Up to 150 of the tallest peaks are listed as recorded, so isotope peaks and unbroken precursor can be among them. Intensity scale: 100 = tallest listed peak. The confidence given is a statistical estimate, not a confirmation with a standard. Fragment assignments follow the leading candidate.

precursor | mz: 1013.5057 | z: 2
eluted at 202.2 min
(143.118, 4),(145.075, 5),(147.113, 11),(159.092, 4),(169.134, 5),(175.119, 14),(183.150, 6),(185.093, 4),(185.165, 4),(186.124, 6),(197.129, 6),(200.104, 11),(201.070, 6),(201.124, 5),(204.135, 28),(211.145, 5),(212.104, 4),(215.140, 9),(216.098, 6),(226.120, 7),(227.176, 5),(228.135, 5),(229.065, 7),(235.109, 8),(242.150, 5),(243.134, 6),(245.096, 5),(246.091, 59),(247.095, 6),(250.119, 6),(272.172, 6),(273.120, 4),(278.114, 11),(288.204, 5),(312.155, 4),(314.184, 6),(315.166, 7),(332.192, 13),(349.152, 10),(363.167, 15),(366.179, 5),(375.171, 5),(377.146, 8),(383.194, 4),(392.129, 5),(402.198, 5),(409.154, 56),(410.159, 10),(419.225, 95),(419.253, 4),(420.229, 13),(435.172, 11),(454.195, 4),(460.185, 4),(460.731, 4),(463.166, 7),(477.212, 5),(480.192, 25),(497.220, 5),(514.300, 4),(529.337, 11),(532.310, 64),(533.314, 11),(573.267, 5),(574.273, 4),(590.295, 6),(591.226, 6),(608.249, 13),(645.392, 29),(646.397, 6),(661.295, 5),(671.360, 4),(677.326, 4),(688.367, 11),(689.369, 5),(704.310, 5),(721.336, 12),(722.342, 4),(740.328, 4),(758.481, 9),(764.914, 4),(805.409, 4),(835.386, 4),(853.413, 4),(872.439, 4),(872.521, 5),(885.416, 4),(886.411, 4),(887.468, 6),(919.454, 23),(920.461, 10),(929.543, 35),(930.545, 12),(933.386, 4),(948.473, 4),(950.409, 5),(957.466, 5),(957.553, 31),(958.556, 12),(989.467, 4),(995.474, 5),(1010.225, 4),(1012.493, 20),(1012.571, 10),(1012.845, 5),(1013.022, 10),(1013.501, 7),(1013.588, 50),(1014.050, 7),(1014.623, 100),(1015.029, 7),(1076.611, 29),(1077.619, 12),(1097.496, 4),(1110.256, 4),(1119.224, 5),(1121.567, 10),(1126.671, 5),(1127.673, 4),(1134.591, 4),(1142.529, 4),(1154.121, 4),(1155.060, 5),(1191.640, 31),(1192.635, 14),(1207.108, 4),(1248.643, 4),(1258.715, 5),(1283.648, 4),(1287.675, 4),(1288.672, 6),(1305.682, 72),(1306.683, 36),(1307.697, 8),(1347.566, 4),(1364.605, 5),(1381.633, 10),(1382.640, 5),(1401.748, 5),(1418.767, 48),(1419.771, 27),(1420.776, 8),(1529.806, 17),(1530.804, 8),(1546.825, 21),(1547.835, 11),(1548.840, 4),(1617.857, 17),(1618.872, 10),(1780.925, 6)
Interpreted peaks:
147.113: y1 +K
204.135: y2 +G
332.192: y3 +Q
419.225: y4 +S
532.310: y5 +I
645.392: y6 +I
758.481: y7 +L
872.521: y8 +N
929.543: y9 +G
1076.611: y10 +F
1191.640: y11 +D
1305.682: y12 +N
1418.767: y13 +L
1546.825: y14 +Q
1617.857: y15 +A
1780.925: y16 +Y
246.091: b2 +MN
409.154: b3 +Y
480.192: b4 +A
608.249: b5 +Q
721.336: b6 +L
950.409: b8 +ND
1381.633: b12
186.124: y2-H2O
314.184: y3-H2O
315.166: y3-NH3
402.198: y4-NH3
514.300: y5-H2O
1287.675: y12-H2O
1401.748: y13-NH3
1529.806: y14-NH3
764.914: y14-H2O^2
229.065: b2-NH3
392.129: b3-NH3
463.166: b4-NH3
591.226: b5-NH3
704.310: b6-NH3
933.386: b8-NH3
1364.605: b12-NH3
1013.501: precursor^2
200.104: int. AQ
201.124: int. IS
216.098: int. SQ
227.176: int. LI
228.135: int. LN
235.109: int. YA
242.150: int. QL
250.119: int. NY-CO
273.120: int. SQG
278.114: int. NY
349.152: int. NYA
363.167: int. YAQ
377.146: int. NDF
477.212: int. NYAQ
247.095: b2 13C
410.159: b3 13C
420.229: y4 13C
533.314: y5 13C
646.397: y6 13C
722.342: b6 13C
930.545: y9 13C
1077.619: y10 13C
1192.635: y11 13C
1288.672: y12-H2O 13C
1306.683: y12 13C
1307.697: y12 13C2
1382.640: b12 13C
1419.771: y13 13C
1420.776: y13 13C2
1530.804: y14-NH3 13C
1547.835: y14 13C
1548.840: y14 13C2
1618.872: y15 13C
Likeliest peptide: MNYAQLNDFGNLIISQGK [0.99]
Modifications: none | Theoretical neutral mass: 2024.9990 Da | Mass error: -1.0 ppm | Bonds covered: 16 of 17 | Source protein: AGO2 (E5KZ94) | Location: 435-452 | Organism: Drosophila melanogaster | Order not fixed by the main ion series: M1-N2

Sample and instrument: Origin (species): Drosophila melanogaster. Protease used: trypsin. Acquisition: HCD on Q Exactive Plus.